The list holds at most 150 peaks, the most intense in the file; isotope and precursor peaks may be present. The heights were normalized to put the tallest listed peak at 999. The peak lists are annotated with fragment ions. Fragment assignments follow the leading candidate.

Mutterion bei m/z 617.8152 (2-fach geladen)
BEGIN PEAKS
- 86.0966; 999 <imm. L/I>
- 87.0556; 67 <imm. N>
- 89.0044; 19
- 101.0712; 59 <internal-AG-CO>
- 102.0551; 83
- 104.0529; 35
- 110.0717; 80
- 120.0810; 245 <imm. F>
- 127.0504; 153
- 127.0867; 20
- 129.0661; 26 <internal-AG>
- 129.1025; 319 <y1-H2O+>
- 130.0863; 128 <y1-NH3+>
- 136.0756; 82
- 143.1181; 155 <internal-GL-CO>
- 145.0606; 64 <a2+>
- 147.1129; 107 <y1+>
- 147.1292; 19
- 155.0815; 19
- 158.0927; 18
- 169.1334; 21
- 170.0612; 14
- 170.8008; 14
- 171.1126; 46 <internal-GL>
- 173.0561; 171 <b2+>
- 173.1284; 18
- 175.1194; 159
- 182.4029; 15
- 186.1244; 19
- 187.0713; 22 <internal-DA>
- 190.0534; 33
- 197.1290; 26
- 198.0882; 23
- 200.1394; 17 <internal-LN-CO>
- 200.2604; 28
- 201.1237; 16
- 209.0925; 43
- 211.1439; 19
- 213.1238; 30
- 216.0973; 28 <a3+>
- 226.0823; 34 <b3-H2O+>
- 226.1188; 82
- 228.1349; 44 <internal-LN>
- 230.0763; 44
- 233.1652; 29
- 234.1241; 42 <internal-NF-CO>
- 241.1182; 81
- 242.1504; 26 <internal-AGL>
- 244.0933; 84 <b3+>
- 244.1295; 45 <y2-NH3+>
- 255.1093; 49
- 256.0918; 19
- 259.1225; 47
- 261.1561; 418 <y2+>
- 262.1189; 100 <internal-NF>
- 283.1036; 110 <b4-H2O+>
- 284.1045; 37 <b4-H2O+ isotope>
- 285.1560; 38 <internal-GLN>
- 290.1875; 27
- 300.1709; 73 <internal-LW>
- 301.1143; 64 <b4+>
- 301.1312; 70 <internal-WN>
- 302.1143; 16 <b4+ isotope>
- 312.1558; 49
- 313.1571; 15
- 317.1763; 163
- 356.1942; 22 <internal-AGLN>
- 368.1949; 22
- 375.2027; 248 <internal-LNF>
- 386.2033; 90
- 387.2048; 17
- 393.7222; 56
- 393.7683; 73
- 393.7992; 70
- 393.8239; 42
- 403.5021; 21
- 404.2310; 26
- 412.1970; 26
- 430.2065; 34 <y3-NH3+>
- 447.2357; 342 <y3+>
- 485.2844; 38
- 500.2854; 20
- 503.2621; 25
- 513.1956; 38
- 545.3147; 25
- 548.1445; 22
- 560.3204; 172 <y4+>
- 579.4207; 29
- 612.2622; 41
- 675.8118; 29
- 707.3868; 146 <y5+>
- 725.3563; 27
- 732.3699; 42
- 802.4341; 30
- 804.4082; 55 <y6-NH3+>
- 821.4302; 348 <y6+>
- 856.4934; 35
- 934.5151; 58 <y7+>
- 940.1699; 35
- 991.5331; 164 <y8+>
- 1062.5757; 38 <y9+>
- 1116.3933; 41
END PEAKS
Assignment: GDAGLNFLWNK
Estimated confidence: confident
Modified residues: none; Chemical formula: C57H83N15O16; Theoretical neutral mass: 1233.6142 Da; Error: +1.3 ppm; Matched intensity: 68%; Backbone bonds with an ion: 9 of 10; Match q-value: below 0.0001; Residues the ladder does not order: G1-D2

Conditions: The specimen is from Schistosoma mansoni. The sample: material: esophageal fragment; time: adult, 45 days after mouse infection. The peptides come from proteins digested with trypsin.